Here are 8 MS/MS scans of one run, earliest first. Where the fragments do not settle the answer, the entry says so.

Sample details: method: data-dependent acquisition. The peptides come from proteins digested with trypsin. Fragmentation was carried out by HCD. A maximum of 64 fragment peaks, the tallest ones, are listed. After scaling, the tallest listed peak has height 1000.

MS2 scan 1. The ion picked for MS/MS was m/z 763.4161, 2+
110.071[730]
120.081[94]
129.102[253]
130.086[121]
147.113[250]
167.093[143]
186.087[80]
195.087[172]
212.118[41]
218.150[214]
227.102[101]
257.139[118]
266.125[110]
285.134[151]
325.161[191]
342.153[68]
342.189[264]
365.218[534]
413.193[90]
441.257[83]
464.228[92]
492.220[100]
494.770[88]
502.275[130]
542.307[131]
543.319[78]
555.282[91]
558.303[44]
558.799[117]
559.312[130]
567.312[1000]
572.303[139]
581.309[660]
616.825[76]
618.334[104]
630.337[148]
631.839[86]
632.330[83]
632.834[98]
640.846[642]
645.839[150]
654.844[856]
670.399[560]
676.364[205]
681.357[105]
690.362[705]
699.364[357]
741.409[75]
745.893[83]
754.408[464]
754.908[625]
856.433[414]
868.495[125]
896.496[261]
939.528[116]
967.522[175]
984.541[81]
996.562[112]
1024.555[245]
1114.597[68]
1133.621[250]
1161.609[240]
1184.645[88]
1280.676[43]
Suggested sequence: ANRVTKPEAGHFAK, probability 99%
Explained peaks: 110.071 immonium H; 120.081 immonium F; 129.102 y1-H2O; 130.086 y1-NH3; 147.113 y1; 167.093 internal GH-CO; 186.087 b2; 195.087 internal GH; 218.150 y2; 227.102 internal PE; 257.139 internal HF-CO; 266.125 internal AGH; 285.134 internal HF; 325.161 b3-NH3; 342.153 internal GHF; 342.189 b3; 365.218 y3; 413.193 internal AGHF; 441.257 b4; 492.220 internal PEAGH; 502.275 y4; 542.307 b5; 572.303 b11-H2O^2; 581.309 b11^2; 630.337 y6; 645.839 b12-H2O^2; 654.844 b12^2; 670.399 b6; 681.357 b13-H2O^2; 690.362 b13^2; 754.408 precursor-H2O^2; 754.908 precursor-NH3^2; 856.433 y8; 868.495 a8; 896.496 b8; 967.522 b9; 996.562 a10; 1024.555 b10; 1133.621 a11; 1161.609 b11; 1184.645 y11

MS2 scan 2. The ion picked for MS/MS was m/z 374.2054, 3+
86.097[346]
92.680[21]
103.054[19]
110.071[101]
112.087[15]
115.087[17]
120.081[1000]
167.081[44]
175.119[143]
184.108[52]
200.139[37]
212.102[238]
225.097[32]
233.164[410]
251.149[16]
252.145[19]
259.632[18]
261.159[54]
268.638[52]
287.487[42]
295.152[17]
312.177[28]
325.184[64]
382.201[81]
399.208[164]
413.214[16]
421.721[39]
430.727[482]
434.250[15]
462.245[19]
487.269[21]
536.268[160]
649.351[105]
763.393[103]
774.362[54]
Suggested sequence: FLPNLHSHR, probability 99%
Explained peaks: 86.097 immonium L/I; 110.071 immonium H; 112.087 immonium R-NH3; 120.081 immonium F; 175.119 y1; 184.108 internal PN-CO; 212.102 internal PN; 225.097 internal HS; 233.164 a2; 251.149 internal LH; 259.632 y4-H2O^2; 261.159 b2; 268.638 y4^2; 287.487 y7^3; 295.152 y2-NH3; 312.177 y2; 325.184 y8^3; 382.201 y6^2; 399.208 y3; 421.721 y7-H2O^2; 430.727 y7^2; 462.245 internal PNLH; 487.269 y8^2; 536.268 y4; 649.351 y5; 763.393 y6

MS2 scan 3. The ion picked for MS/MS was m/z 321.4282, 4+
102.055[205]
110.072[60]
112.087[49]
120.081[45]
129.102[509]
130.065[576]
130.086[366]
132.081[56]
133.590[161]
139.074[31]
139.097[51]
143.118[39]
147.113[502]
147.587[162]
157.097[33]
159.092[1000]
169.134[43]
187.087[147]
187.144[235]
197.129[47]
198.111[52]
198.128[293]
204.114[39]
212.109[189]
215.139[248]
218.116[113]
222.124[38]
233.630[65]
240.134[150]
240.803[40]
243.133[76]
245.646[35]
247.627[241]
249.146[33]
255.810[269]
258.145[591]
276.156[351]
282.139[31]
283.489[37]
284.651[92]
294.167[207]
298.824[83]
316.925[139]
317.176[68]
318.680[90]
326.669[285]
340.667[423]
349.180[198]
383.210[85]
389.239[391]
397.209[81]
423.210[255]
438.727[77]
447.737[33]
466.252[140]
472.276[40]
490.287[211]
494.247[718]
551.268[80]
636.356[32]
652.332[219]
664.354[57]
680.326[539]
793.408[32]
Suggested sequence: RHEAWITLEK, probability 99%
Explained peaks: 102.055 immonium E; 110.072 immonium H; 112.087 immonium R-NH3; 129.102 y1-H2O; 130.086 y1-NH3; 139.074 b2-NH3^2; 147.113 y1; 147.587 b2^2; 159.092 immonium W; 187.144 internal IT-CO; 197.129 internal IT-H2O; 212.109 b3^2; 215.139 internal IT; 243.133 internal LE; 245.646 y4^2; 247.627 b4^2; 258.145 y2-H2O; 276.156 y2; 294.167 b2; 298.824 b7^3; 316.925 precursor-H2O^4; 317.176 precursor-H2O^4 isotope; 340.667 b5^2; 389.239 y3; 397.209 b6^2; 423.210 b3; 438.727 b7-H2O^2; 447.737 b7^2; 466.252 a4; 472.276 y4-H2O; 490.287 y4; 494.247 b4; 652.332 a5; 680.326 b5; 793.408 b6

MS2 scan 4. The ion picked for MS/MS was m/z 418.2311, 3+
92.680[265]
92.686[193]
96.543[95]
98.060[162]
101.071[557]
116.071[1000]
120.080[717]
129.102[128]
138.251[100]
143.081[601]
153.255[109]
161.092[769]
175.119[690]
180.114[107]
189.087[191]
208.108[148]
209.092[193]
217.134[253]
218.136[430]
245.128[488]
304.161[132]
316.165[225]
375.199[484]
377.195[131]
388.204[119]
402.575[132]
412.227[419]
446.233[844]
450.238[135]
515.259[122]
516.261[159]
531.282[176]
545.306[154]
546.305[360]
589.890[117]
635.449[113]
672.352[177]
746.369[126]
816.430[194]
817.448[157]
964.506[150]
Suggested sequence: no peptide assigned

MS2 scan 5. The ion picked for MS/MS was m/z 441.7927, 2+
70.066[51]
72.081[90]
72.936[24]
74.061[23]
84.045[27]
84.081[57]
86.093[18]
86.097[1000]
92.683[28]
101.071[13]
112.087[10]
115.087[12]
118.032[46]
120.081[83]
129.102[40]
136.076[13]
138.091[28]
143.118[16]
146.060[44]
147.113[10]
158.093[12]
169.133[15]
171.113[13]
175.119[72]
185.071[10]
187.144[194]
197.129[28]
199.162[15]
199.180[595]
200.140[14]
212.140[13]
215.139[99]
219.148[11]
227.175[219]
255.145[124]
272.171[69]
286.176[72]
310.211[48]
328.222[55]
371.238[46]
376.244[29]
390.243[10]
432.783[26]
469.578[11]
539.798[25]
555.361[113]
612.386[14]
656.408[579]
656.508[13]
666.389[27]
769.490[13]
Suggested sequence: LITIAVPR, probability 85%
Explained peaks: 70.066 immonium P; 72.081 immonium V; 74.061 immonium T; 86.097 immonium L/I; 112.087 immonium R-NH3; 143.118 internal AV-CO; 158.093 y1-NH3; 169.133 internal VP-CO; 171.113 internal AV; 175.119 y1; 187.144 internal IT-CO; 197.129 internal VP; 199.180 a2; 215.139 internal IT; 227.175 b2; 255.145 y2-NH3; 272.171 y2; 286.176 internal TIA; 310.211 b3-H2O; 328.222 b3; 371.238 y3; 376.244 y7-H2O^2; 432.783 precursor-H2O^2; 555.361 y5; 656.408 y6; 769.490 y7

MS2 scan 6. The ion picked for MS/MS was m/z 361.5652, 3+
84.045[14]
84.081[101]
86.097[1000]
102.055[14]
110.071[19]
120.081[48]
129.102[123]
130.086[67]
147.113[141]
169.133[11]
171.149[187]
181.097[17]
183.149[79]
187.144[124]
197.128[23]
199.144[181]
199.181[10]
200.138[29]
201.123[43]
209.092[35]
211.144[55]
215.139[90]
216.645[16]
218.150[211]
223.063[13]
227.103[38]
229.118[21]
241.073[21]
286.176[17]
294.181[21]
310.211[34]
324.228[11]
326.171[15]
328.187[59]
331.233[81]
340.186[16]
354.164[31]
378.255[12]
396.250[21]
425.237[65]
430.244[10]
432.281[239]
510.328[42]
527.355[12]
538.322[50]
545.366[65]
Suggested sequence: VVEPLITLAK, probability 99%
Explained peaks: 84.045 immonium E-H2O; 84.081 immonium K-NH3; 86.097 immonium L/I; 102.055 immonium E; 129.102 y1-H2O; 130.086 y1-NH3; 147.113 y1; 171.149 a2; 183.149 internal PL-CO; 187.144 internal IT-CO; 197.128 internal IT-H2O; 199.144 b2; 200.138 y2-H2O; 201.123 y2-NH3; 209.092 internal EP-H2O; 211.144 internal PL; 215.139 internal IT; 216.645 y4^2; 218.150 y2; 227.103 internal EP; 229.118 internal VE; 286.176 internal TLA; 324.228 internal PLI; 326.171 internal VEP; 328.187 b3; 331.233 y3; 340.186 internal EPL; 378.255 y7^2; 425.237 b4; 432.281 y4; 510.328 a5; 527.355 y5-H2O; 538.322 b5; 545.366 y5

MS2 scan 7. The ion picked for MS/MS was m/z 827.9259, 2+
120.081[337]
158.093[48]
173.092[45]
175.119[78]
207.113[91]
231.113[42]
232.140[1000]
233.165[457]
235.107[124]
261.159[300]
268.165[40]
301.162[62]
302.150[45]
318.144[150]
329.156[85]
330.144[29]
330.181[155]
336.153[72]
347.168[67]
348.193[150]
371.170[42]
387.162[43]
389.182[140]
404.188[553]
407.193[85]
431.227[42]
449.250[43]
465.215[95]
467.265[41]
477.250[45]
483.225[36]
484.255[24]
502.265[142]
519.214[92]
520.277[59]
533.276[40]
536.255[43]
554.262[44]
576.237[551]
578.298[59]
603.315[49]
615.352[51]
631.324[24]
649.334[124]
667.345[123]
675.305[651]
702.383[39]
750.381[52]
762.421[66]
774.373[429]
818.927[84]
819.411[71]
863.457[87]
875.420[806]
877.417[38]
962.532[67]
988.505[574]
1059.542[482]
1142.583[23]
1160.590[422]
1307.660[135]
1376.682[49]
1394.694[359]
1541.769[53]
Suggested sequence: unknown

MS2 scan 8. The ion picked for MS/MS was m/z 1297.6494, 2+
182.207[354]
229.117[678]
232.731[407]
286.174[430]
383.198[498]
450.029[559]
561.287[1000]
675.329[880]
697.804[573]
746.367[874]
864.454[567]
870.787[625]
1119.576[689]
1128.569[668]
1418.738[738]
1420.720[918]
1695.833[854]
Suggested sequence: LDIATGETVEFAEVLM[+15.9949]IANGEEVK, probability 90%
Explained peaks: 229.117 b2; 286.174 internal IAT; 561.287 y5; 675.329 y6; 746.367 y7; 1119.576 y10; 1418.738 y13